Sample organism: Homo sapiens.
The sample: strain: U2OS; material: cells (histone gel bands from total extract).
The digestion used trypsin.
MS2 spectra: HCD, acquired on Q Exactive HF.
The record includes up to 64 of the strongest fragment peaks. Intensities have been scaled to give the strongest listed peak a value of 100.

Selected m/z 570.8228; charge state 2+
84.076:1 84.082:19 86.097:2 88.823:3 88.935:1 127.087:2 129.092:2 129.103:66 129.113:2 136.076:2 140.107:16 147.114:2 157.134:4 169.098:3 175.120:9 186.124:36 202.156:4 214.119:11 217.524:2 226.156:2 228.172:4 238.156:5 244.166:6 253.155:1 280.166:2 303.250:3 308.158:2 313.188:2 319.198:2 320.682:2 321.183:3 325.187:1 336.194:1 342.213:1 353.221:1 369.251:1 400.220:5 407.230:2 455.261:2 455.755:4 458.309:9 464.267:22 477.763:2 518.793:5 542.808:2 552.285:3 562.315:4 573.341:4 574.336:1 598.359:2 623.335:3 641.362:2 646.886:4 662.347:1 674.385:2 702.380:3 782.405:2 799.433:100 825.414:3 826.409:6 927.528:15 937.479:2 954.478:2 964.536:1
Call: NVKPEDVK(+56.03)R, fairly high
Mods: propionylation on K8
Calculated mass: 1139.6299 Da
Matched intensity: 58%
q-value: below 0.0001
From protein: Mitochondrial-processing peptidase subunit alpha (PMPCA, Q10713)
Position in protein: 471-479
Species: Homo sapiens
Observed mass: 1139.631 Da
Peak assignments:
immonium K-NH3 84.082
immonium R 129.113
y1 175.120
a2 186.124
b2 214.119
KP internal 226.156
VK internal 228.172
b3-NH3 325.187
b3 342.213
y6²⁺ 400.220
y7-H2O²⁺ 455.261
y7-NH3²⁺ 455.755
y3 458.309
y7²⁺ 464.267
precursor-NH3²⁺ 562.315
y4 573.341
y5 702.380
b7 782.405
y6 799.433
y7 927.528